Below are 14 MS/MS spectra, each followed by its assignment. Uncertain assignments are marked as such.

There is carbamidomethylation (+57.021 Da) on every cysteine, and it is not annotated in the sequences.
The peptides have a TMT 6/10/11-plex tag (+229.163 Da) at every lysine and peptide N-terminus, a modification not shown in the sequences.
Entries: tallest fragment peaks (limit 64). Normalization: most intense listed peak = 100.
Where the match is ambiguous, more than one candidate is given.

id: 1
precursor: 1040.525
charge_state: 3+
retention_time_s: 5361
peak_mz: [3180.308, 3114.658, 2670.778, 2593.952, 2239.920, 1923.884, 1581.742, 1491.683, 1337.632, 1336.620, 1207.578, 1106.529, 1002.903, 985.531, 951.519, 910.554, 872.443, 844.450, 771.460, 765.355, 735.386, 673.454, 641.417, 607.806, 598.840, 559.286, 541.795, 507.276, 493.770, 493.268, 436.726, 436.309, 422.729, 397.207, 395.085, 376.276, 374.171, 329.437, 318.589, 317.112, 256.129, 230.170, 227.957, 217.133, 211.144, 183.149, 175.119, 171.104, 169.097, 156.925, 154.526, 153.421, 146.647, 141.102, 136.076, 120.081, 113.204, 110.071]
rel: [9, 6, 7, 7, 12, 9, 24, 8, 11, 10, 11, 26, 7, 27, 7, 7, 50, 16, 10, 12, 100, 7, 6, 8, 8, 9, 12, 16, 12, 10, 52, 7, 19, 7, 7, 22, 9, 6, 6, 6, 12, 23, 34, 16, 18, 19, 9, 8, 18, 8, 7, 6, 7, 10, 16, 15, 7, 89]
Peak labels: 175.119 (y1); 765.355 (y6); 1106.529 (y9); 1207.578 (y10); 1336.620 (y11); 507.276 (b2); 735.386 (b4); 872.443 (b5); 436.726 (b5^2); 985.531 (b6); 493.268 (b6^2); 541.795 (b7^2); 374.171 (y6-H2O^2); 844.450 (a5); 141.102 (int. PA-CO); 169.097 (int. PA); 183.149 (int. LP-CO); 211.144 (int. LP); 256.129 (int. PAS); 110.071 (immonium H); 120.081 (immonium F); 136.076 (immonium Y); 230.170 (cleaved tag); 493.770 (b6^2 M+1); 1337.632 (y11 M+1)
Suggested sequence: NYLDHLPLPASSPFETPLMANEFER with an M+2 precursor
Reliability: probable
Elemental formula: C139[13C]4H214N33[15N]O42S
Backbone bonds with an ion: 10 of 24

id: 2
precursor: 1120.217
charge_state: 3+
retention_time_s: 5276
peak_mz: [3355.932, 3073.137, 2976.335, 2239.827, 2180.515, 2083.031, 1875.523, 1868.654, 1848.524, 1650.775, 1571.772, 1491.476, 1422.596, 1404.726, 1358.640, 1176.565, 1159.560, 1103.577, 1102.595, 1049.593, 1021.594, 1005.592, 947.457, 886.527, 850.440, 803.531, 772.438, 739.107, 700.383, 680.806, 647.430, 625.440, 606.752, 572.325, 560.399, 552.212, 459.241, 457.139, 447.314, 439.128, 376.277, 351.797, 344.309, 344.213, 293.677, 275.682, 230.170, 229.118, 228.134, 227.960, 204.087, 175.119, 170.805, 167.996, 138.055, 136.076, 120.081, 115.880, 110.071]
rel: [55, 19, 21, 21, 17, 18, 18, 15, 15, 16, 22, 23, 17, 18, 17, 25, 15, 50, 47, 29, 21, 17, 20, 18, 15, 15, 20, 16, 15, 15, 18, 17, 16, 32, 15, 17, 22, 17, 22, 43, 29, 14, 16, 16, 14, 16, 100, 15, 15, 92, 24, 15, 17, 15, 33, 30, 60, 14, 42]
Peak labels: 376.277 (y1); 447.314 (y2); 560.399 (y3); 647.430 (y4); 344.213 (b1); 572.325 (b3); 700.383 (b4); 110.071 (immonium H); 120.081 (immonium F); 230.170 (cleaved tag)
Suggested sequence: NVEQCSIDLFDSETSFDHLDESLAK with an M+1 precursor
Reliability: probable
Elemental formula: C139[13C]8H227N33[15N]2O52S
Backbone bonds with an ion: 7 of 24

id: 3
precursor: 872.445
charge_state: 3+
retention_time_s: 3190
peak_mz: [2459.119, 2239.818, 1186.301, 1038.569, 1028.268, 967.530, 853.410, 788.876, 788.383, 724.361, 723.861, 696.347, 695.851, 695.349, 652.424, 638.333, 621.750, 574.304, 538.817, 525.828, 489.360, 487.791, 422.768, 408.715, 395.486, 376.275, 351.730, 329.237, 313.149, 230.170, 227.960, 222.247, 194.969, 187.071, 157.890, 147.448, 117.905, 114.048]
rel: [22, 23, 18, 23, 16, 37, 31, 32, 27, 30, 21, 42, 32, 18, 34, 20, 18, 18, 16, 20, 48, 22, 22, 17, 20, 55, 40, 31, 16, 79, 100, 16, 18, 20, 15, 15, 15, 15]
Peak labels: 376.275 (y1); 489.360 (y2); 652.424 (y3); 967.530 (y6); 1038.569 (y7); 351.730 (b2^2); 422.768 (b4^2); 695.349 (b9^2); 723.861 (b10^2); 788.383 (b11^2); 230.170 (cleaved tag); 695.851 (b9^2 M+1); 696.347 (b9^2 M+2); 724.361 (b10^2 M+1)
Suggested sequence: KDAAEEGDDGEAGEEYLK with an M+2 precursor
Reliability: confident
Elemental formula: C103[13C]12H180N23[15N]3O42
Backbone bonds with an ion: 9 of 17

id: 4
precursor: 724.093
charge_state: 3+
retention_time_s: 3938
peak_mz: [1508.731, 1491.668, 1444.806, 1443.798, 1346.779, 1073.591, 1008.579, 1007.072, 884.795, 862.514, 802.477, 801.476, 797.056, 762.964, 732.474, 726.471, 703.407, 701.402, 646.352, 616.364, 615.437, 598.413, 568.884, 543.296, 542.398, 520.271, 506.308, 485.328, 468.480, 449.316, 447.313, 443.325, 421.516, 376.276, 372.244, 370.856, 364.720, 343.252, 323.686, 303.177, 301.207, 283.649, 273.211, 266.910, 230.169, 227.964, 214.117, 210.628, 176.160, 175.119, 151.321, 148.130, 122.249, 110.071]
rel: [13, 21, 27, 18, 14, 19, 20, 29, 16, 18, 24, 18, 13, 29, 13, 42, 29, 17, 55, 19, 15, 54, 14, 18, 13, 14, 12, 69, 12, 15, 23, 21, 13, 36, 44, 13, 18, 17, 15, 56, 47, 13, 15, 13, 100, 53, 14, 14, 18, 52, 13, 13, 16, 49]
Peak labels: 175.119 (y1); 303.177 (y2); 646.352 (y5); 616.364 (y8^2); 1443.798 (y10); 301.207 (b1); 372.244 (b2); 485.328 (b3); 598.413 (b4); 726.471 (b5); 273.211 (a1); 701.402 (int. DKLD); 230.169 (cleaved tag); 1444.806 (y10 M+1)
Suggested sequence: AALIQPDKLDTIEQR with an M+1 precursor
Reliability: confident
Elemental formula: C90[13C]8H167N23[15N]2O29
Backbone bonds with an ion: 9 of 14

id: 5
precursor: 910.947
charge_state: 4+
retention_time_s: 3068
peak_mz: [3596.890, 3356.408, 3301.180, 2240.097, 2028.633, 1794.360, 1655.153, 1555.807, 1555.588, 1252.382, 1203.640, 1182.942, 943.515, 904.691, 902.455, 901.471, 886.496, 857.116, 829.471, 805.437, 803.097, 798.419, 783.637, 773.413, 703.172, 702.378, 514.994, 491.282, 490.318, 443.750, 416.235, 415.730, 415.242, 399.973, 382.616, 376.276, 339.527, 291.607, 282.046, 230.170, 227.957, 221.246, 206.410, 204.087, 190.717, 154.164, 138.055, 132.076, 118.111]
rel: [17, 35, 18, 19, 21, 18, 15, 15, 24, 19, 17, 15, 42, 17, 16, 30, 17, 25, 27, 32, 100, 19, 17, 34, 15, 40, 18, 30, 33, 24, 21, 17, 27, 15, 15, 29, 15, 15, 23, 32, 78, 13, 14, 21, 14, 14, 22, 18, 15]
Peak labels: 376.276 (y1); 490.318 (y2); 829.471 (y5); 415.242 (y5^2); 886.496 (y6); 443.750 (y6^2); 943.515 (y7); 491.282 (b3); 702.378 (b5); 773.413 (b6); 901.471 (b7); 230.170 (cleaved tag)
Suggested sequence: FGGPNAQNQNQNQNQN(deam)GGVTGGGGAVGGPNQNK with an M+1 precursor
Reliability: possible
Other possibilities: FGGPNAQNQN(deam)QNQNQNGGVTGGGGAVGGPNQNK with an M+1 precursor (unlikely); FGGPNAQNQNQN(deam)QNQNGGVTGGGGAVGGPNQNK with an M+1 precursor (unlikely); FGGPNAQNQNQNQN(deam)QNGGVTGGGGAVGGPNQNK with an M+1 precursor (unlikely)

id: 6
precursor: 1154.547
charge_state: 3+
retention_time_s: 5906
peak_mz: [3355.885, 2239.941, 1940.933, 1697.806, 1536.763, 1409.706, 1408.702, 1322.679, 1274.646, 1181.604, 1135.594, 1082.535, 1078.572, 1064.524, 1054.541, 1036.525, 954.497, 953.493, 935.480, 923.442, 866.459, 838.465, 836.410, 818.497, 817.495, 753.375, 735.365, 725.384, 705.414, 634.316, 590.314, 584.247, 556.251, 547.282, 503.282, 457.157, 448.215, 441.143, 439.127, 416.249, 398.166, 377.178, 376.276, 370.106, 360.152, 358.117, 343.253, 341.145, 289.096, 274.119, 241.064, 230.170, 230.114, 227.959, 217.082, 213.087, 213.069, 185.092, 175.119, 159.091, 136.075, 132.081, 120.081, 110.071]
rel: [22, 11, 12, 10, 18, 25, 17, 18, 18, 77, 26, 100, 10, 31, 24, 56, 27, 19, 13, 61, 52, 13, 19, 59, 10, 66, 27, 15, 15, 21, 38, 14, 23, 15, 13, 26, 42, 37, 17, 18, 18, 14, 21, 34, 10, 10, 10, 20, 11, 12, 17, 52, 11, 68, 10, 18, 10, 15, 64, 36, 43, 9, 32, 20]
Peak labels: 175.119 (y1); 377.178 (y3); 448.215 (y4); 547.282 (y5); 634.316 (y6); 735.365 (y7); 836.410 (y8); 923.442 (y9); 1036.525 (y10); 1135.594 (y11); 1408.702 (y13); 1536.763 (y15); 416.249 (b1); 503.282 (b2); 590.314 (b3); 753.375 (b4); 866.459 (b5); 953.493 (b6); 1082.535 (b7); 1181.604 (b8); 360.152 (y3-NH3); 935.480 (b6-H2O); 1064.524 (b7-H2O); 725.384 (a4); 838.465 (a5); 1054.541 (a7); 185.092 (int. PD-CO); 213.087 (int. PD); 217.082 (int. SE); 274.119 (int. SW); 289.096 (int. CGA); 341.145 (int. PDQ); 398.166 (int. PDQG); 584.247 (int. PDQGW); 136.075 (immonium Y); 159.091 (immonium W); 230.170 (cleaved tag); 954.497 (b6 M+1); 1409.706 (y13 M+1)
Suggested sequence: WSSYISEVPDQGWCGASWVLSTTSVASDR with an M+1 precursor
Reliability: probable
Elemental formula: C150[13C]4H227N38[15N]O50S
Backbone bonds with an ion: 20 of 28

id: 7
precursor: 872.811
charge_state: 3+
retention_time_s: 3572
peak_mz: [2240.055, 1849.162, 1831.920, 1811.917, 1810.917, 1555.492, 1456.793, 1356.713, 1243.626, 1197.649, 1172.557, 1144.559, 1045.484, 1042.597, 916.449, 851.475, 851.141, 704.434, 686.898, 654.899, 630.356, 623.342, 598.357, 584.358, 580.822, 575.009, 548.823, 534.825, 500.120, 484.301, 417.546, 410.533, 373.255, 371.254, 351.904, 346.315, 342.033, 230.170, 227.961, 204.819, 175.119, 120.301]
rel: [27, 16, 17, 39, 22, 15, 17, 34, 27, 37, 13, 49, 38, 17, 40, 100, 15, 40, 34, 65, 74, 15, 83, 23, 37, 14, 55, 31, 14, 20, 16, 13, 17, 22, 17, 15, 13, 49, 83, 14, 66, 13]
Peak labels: 175.119 (y1); 373.255 (y3); 916.449 (y8); 1045.484 (y9); 1144.559 (y10); 1243.626 (y11); 1356.713 (y12); 1810.917 (y16); 580.822 (b6^2); 630.356 (b7^2); 686.898 (b8^2); 851.141 (parent-CH4SO^3); 584.358 (int. KPE); 230.170 (cleaved tag); 851.475 (parent-CH4SO^3 M+1); 1811.917 (y16 M+1)
Suggested sequence: M(ox)AKPEEVLVVENENGEVVR with an M+1 precursor
Reliability: confident
Elemental formula: C107[13C]8H193N27[15N]2O37S
Backbone bonds with an ion: 9 of 18

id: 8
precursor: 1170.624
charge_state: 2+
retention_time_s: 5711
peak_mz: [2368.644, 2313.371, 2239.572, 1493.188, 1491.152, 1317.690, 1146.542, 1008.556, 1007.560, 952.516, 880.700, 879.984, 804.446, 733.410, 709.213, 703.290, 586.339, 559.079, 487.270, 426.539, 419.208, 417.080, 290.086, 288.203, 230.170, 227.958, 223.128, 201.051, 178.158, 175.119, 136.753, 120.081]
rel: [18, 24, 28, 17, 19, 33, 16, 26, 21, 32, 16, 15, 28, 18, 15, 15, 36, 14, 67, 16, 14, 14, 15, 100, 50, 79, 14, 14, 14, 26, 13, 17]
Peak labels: 175.119 (y1); 288.203 (y2); 1007.560 (y8); 487.270 (b2); 586.339 (b3); 733.410 (b4); 804.446 (b5); 120.081 (immonium F); 230.170 (cleaved tag); 1008.556 (y8 M+1)
Suggested sequence: QEVFAFAPPDYSLLQDIR with an M+2 precursor
Reliability: probable
Elemental formula: C106[13C]4H165N24[15N]O31
Backbone bonds with an ion: 7 of 17

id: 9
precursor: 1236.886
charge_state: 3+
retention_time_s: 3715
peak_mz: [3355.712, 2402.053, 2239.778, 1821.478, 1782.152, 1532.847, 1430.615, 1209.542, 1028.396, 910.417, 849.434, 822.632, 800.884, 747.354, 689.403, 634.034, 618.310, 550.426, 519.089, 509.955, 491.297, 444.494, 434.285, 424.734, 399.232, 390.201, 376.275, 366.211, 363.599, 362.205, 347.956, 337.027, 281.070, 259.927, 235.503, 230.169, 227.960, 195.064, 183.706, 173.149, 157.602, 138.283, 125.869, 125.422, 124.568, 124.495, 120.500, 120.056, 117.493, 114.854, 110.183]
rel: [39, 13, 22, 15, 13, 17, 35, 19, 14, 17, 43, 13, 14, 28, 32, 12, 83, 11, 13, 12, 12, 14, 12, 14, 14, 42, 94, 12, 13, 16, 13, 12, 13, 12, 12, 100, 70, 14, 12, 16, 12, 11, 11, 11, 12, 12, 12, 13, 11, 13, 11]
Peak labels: 376.275 (y1); 491.297 (y2); 689.403 (y4); 849.434 (y5); 2402.053 (y18); 390.201 (b1); 618.310 (b3); 747.354 (b4); 910.417 (b5); 1209.542 (b8); 362.205 (a1); 230.169 (cleaved tag)
Suggested sequence: CIDEYQGNPYEGCRPECVLSSDCPTDK with an M+1 precursor
Reliability: probable
Elemental formula: C148[13C]8H241N39[15N]2O55S4
Backbone bonds with an ion: 10 of 26

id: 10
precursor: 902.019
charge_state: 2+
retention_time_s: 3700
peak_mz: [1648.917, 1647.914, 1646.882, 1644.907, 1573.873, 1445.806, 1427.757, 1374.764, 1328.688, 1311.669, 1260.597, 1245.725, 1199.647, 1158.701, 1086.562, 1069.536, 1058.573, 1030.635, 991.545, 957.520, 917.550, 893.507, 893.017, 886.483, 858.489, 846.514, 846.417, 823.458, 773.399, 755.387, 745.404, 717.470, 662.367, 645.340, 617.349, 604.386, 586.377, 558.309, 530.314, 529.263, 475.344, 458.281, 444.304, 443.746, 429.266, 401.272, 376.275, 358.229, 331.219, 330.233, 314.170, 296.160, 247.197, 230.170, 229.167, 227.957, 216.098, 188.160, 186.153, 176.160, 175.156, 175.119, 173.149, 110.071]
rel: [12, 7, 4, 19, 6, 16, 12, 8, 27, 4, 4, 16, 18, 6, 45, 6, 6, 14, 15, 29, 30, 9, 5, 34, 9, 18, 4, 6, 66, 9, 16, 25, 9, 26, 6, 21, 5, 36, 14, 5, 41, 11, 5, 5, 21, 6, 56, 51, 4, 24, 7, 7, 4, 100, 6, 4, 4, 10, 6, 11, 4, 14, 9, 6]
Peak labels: 376.275 (y1); 475.344 (y2); 604.386 (y3); 717.470 (y4); 846.514 (y5); 917.550 (y6); 1030.635 (y7); 1158.701 (y8); 1245.725 (y9); 1374.764 (y10); 1445.806 (y11); 358.229 (b1); 429.266 (b2); 558.309 (b3); 645.340 (b4); 773.399 (b5); 886.483 (b6); 957.520 (b7); 1086.562 (b8); 1199.647 (b9); 1328.688 (b10); 1427.757 (b11); 586.377 (y3-H2O); 755.387 (b5-H2O); 1069.536 (b8-NH3); 1311.669 (b10-NH3); 330.233 (a1); 401.272 (a2); 530.314 (a3); 617.349 (a4); 745.404 (a5); 858.489 (a6); 1058.573 (a8); 893.017 (parent-H2O^2); 893.507 (parent-NH3^2); 216.098 (int. SQ); 296.160 (int. IAE-H2O); 314.170 (int. IAE); 230.170 (cleaved tag)
Suggested sequence: QAESQIAELQ(deam)VK
Reliability: confident
Elemental formula: C73[13C]8H137N17[15N]2O26
Backbone bonds with an ion: 11 of 11

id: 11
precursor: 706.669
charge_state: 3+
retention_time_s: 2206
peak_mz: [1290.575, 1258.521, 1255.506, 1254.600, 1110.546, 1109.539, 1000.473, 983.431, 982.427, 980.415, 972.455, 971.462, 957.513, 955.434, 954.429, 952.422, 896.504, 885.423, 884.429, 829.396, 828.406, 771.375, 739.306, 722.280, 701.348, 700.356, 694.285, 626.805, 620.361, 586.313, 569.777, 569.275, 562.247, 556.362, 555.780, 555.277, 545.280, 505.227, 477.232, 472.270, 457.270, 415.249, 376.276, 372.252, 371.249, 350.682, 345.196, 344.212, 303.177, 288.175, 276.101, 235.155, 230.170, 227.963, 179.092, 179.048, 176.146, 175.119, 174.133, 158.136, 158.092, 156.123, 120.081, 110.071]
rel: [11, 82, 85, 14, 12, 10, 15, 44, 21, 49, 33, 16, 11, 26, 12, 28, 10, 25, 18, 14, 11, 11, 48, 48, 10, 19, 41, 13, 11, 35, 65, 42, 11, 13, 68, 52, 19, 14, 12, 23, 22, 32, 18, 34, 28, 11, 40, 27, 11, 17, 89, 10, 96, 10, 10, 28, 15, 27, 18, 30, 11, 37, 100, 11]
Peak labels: 175.119 (y1); 303.177 (y2); 545.280 (y4); 884.429 (y8); 971.462 (y9); 344.212 (b1); 415.249 (b2); 472.270 (b3); 586.313 (b4); 700.356 (b5); 829.396 (b6); 158.092 (y1-NH3); 954.429 (y9-NH3); 477.232 (y9-H2O^2); 983.431 (b9-NH3); 120.081 (immonium F); 230.170 (cleaved tag)
Suggested sequence: NAGNNQ(deam)GGGFSGGPQNQQR
Reliability: likely
Other possibilities: NAGNNQGGGFSGGPQ(deam)NQQR (unlikely)

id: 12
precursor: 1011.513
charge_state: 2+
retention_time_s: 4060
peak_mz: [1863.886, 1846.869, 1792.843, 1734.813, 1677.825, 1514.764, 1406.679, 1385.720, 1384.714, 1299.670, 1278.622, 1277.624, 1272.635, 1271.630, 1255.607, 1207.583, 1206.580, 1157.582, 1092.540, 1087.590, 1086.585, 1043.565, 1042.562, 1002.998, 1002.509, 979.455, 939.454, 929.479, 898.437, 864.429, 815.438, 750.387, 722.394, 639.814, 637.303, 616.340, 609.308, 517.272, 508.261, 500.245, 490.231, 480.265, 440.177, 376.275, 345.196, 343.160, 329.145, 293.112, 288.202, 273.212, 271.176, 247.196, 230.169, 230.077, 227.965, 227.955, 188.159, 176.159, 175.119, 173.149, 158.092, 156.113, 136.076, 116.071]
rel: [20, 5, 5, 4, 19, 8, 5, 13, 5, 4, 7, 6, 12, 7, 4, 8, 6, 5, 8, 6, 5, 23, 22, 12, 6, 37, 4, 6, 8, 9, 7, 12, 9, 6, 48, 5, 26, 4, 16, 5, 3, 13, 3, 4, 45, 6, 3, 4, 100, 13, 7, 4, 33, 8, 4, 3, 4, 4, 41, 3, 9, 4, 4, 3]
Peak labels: 175.119 (y1); 288.202 (y2); 517.272 (y4); 616.340 (y5); 815.438 (y7); 929.479 (y8); 1042.562 (y9); 1157.582 (y10); 1271.630 (y11); 1384.714 (y12); 345.196 (b1); 508.261 (b2); 637.303 (b3); 750.387 (b4); 864.429 (b5); 979.455 (b6); 1092.540 (b7); 1206.580 (b8); 1277.624 (b9); 158.092 (y1-NH3); 271.176 (y2-NH3); 500.245 (y4-NH3); 480.265 (a2); 609.308 (a3); 722.394 (a4); 230.077 (int. ND); 293.112 (int. YE); 329.145 (int. VND); 343.160 (int. IND); 136.076 (immonium Y); 230.169 (cleaved tag); 1043.565 (y9 M+1); 1207.583 (b8 M+1); 1272.635 (y11 M+1); 1278.622 (b9 M+1); 1385.720 (y12 M+1)
Suggested sequence: DYEINDLNAQVNDLR with an M+1 precursor
Reliability: confident
Elemental formula: C83[13C]4H138N23[15N]O31
Backbone bonds with an ion: 13 of 14

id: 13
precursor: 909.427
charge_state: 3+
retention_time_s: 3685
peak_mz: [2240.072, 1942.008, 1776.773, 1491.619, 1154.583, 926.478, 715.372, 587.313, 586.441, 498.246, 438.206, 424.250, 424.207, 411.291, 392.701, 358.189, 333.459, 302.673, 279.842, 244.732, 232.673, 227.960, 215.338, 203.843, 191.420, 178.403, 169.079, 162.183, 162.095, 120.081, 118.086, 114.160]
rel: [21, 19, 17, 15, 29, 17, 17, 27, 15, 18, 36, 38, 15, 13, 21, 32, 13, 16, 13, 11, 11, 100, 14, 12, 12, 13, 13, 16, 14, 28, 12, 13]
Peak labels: 1154.583 (y11); 424.250 (b2); 587.313 (b3); 715.372 (b4); 358.189 (b4^2); 438.206 (b5^2); 120.081 (immonium F)
Suggested sequence: GHYQCFASNEFGTATSNSVYVR with an M+2 precursor
Reliability: possible

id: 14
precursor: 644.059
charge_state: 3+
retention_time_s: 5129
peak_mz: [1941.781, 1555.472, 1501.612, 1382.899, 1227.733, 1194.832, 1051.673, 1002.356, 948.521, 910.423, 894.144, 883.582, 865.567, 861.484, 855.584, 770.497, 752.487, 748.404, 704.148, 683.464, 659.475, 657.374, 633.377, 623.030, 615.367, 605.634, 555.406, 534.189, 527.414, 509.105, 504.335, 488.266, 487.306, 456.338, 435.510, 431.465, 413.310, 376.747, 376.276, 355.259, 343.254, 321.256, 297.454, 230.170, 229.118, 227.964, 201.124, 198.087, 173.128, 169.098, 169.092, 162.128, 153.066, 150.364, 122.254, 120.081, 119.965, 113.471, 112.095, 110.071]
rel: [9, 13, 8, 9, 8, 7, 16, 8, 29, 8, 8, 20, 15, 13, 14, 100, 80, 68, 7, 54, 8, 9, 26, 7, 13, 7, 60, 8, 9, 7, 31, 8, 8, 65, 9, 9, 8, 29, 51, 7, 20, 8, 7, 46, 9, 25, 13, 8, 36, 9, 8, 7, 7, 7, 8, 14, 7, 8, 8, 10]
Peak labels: 376.276 (y1); 504.335 (y2); 633.377 (y3); 748.404 (y4); 861.484 (y5); 948.521 (y6); 343.254 (b1); 456.338 (b2); 555.406 (b3); 683.464 (b4); 770.497 (b5); 883.582 (b6); 487.306 (y2-NH3); 615.367 (y3-H2O); 752.487 (b5-H2O); 865.567 (b6-H2O); 1051.673 (b8-H2O); 527.414 (a3); 855.584 (a6); 173.128 (int. SI-CO); 201.124 (int. SI); 229.118 (int. ID); 230.170 (cleaved tag)
Suggested sequence: LIVQSIVSIDEQK
Reliability: confident
Elemental formula: C81[13C]8H154N18[15N]2O26
Backbone bonds with an ion: 12 of 12

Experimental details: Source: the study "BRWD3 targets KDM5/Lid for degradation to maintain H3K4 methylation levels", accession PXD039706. organism=Drosophila melanogaster. Sample details: material: embryos; time: 18-24 h after egg laying; extract: anti-HA immunoprecipitation; mixed conditions: BRWD3-HA IP and Oregon-R control IP, 3 replicates each. Peptides were generated by digestion with trypsin. Fragment spectra were generated by HCD and measured on Orbitrap Fusion.